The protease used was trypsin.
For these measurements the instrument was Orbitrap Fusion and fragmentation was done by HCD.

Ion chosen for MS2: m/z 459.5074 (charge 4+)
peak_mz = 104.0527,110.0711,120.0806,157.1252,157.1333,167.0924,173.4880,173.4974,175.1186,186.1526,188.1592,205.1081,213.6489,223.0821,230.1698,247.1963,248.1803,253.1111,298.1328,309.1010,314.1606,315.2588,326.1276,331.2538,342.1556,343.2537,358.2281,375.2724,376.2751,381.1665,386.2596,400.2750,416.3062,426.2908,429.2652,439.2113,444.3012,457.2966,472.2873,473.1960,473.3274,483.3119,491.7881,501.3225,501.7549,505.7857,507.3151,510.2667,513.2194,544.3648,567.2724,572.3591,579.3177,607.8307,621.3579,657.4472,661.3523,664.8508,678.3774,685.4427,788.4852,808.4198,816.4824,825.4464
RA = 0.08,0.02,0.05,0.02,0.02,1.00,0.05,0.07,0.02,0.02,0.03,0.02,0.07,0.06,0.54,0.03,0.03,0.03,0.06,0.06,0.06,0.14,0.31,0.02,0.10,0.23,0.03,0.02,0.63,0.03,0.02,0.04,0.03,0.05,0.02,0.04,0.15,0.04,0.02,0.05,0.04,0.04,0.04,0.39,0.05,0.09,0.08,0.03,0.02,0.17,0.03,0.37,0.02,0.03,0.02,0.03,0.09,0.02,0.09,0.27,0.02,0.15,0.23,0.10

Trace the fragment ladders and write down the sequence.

In neutral form, the 4+ precursor at m/z 459.5074 has a mass of 1834.000 Da.

y ladder, read from the C-terminal end, beginning with water plus a proton (19.018):
y1 376.2751: +357.2573 = K(+229.16)
y2 507.3151: +131.0400 = M
y3 621.3579: +114.0428 = N
y4 678.3774: +57.0195 = G
y5 825.4464: +147.0690 = F
Last y ion to MH+: 1009.56 = residues left unassigned

The b series is read from the N-terminus and starts from a proton (1.007):
b1 343.2537: +342.2464 = L/I with the terminal +229.16
b2 444.3012: +101.0475 = T
b3 501.3225: +57.0213 = G
b4 572.3591: +71.0366 = A
b5 685.4427: +113.0836 = L/I
b6 816.4824: +131.0397 = M

Across the two ladders, b 816.4824 to the complement of y 825.4464: 194.09 = H(+57.02)

We match the spectrum to [TMT6plex]-LTGAIMH[Carbamidomethyl]FGNMK[TMT6plex], calculated mass 1834.000 Da. Caveat: nothing in these steps tells L from I.

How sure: 90%
Labelled peaks: 376.28 y1, 507.32 y2, 621.36 y3, 678.38 y4, 825.45 y5, 510.27 y6++, 343.25 b1, 444.30 b2, 501.32 b3, 572.36 b4, 685.44 b5, 816.48 b6, 505.79 b7++, 579.32 b8++, 607.83 b9++, 664.85 b10++, 661.35 y4-NH3, 808.42 y5-NH3, 501.75 y6-NH3++, 567.27 y7-NH3++, 426.29 b2-H2O, 483.31 b3-H2O, 315.26 a1, 416.31 a2, 473.33 a3, 544.36 a4, 657.45 a5, 788.49 a6, 298.13 MH[Carbamidomethyl]-CO internal, 314.16 H[Carbamidomethyl]F-CO internal, 326.13 MH[Carbamidomethyl] internal, 342.16 H[Carbamidomethyl]F internal, 439.21 IMH[Carbamidomethyl] internal, 473.20 MH[Carbamidomethyl]F internal, 513.22 H[Carbamidomethyl]FGN internal, 104.05 immonium M, 110.07 immonium H, 120.08 immonium F, 230.17 cleaved tag